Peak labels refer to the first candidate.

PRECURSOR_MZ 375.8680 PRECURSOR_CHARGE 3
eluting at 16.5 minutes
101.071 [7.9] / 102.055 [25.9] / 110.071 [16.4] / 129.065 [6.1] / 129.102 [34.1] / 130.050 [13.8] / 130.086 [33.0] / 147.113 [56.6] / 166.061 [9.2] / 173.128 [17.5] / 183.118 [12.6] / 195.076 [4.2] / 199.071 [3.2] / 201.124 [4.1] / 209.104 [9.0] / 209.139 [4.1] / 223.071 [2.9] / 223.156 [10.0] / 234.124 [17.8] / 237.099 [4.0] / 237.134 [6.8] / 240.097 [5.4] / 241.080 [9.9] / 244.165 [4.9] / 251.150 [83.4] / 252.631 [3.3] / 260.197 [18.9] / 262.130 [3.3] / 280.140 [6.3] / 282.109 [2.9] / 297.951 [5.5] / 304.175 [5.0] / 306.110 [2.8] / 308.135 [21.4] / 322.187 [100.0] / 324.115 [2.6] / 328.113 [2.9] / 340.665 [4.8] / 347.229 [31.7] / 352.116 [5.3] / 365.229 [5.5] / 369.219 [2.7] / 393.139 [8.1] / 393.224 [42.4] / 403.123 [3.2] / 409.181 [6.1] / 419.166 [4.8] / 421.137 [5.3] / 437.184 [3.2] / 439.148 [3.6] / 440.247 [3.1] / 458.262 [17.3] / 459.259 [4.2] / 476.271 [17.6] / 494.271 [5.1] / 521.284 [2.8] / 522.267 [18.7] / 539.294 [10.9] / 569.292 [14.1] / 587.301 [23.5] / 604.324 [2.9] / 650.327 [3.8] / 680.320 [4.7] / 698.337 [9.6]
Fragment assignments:
y(1) 147.113
y(2) 260.197
y(3) 347.229
y(4) 476.271
y(5) 604.324
b(2) 251.150
b(3) 322.187
b(4) 393.224
b(5) 522.267
b(6) 650.327
y(1)-H2O 129.102
y(1)-NH3 130.086
y(4)-H2O 458.262
y(5)-NH3 587.301
b(3)-H2O 304.175
b(5)-H2O 2+ 252.631
a(2) 223.156
a(4) 365.229
a(5) 494.271
internal SL-CO 173.128
internal SL 201.124
internal HA 209.104
internal HAA 280.140
internal HAAE 409.181
imm(Q) 101.071
imm(E) 102.055
imm(H) 110.071
Putative peptide: LHAAEQESLK
Reliability: confident, 99%
Close rivals: none
Mods: none; Monoisotopic mass: 1124.5826 Da; Error: -0.4 ppm; Cleavages seen: 8 of 9

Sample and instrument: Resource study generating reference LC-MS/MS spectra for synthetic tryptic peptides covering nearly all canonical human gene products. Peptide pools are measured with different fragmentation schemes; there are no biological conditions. Conditions of this sample: run type: standard. The data were collected using HCD fragmentation. The sample consists of synthetic peptides.